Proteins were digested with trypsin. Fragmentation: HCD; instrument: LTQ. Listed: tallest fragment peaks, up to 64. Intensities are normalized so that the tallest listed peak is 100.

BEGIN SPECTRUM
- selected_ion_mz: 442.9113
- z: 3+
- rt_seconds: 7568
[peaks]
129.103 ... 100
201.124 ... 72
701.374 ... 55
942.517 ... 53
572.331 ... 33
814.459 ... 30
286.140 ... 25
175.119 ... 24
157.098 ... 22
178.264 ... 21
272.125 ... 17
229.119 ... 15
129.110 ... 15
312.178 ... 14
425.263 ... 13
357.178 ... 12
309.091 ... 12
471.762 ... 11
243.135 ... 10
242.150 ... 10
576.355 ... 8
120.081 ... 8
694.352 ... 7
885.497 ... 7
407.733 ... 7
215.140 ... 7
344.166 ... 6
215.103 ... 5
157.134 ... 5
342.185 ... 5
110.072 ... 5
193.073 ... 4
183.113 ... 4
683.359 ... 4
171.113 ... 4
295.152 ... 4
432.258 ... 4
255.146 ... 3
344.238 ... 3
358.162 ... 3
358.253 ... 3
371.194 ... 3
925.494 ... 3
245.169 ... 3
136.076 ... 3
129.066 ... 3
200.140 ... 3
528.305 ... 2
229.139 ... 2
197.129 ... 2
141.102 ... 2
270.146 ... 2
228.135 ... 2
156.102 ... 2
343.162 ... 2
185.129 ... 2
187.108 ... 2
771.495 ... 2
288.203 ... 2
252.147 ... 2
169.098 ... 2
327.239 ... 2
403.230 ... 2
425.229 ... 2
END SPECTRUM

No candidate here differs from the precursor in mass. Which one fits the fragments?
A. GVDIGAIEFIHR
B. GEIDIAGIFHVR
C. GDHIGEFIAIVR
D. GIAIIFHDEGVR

A. Count of matched b and y ions: 13 for A, 1 for B, 1 for C and 3 for D.

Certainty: confident, 99%
Peak identities: 175.119 [y1], 312.178 [y2], 425.263 [y3], 572.331 [y4], 701.374 [y5], 814.459 [y6], 407.733 [y6(2+)], 885.497 [y7], 942.517 [y8], 471.762 [y8(2+)], 528.305 [y9(2+)], 157.098 [b2], 272.125 [b3], 295.152 [y2-17], 683.359 [y5-18], 342.185 [y5-18(2+)], 925.494 [y8-17], 129.103 [a2], 129.066 [internal-GA], 157.134 [internal-AI-28], 171.113 [internal-IG], 185.129 [internal-AI], 187.108 [internal-VD-28], 201.124 [internal-DI-28], 215.103 [internal-VD], 215.140 [internal-IE-28], 229.119 [internal-DI], 242.150 [internal-IGA], 243.135 [internal-IE], 286.140 [internal-DIG], 357.178 [internal-DIGA], 371.194 [internal-GAIE], 110.072 [immonium H], 120.081 [immonium F]